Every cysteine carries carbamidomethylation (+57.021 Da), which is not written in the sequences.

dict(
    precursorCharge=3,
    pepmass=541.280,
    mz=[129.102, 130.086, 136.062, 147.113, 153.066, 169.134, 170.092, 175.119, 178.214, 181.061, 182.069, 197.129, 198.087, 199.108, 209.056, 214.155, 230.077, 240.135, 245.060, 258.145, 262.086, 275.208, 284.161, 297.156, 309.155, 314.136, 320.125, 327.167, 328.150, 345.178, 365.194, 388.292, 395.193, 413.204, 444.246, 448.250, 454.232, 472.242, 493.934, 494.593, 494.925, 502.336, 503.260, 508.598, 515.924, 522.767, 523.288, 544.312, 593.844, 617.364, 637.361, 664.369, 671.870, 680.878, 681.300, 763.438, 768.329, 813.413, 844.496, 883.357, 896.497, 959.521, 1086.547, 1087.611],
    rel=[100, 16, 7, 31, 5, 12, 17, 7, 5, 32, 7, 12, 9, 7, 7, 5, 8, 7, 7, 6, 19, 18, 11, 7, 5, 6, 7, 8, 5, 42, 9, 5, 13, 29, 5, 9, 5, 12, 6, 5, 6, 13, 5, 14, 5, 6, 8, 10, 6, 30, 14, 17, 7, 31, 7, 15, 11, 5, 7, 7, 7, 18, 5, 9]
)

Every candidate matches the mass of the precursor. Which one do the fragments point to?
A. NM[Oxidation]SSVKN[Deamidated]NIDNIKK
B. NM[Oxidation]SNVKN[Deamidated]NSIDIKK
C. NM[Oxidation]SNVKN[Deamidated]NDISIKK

(A)
For the b and y ions, the match counts are 13 for A, 6 for B and 6 for C.

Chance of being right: 95%
Annotated peaks: 129.10 (y1-H2O); 680.88 (y12++); 147.11 (y1); 617.36 (y5); 262.09 (b2); 959.52 (y8); 275.21 (y2); 130.09 (y1-NH3); 637.36 (y11++); 502.34 (y4); 544.31 (y9++); 198.09 (b2-CH4SO); 1087.61 (y9); 245.06 (b2-NH3); 844.50 (y7); 671.87 (y12-H2O++); 593.84 (y10++); 388.29 (y3); 503.26 (y13+++)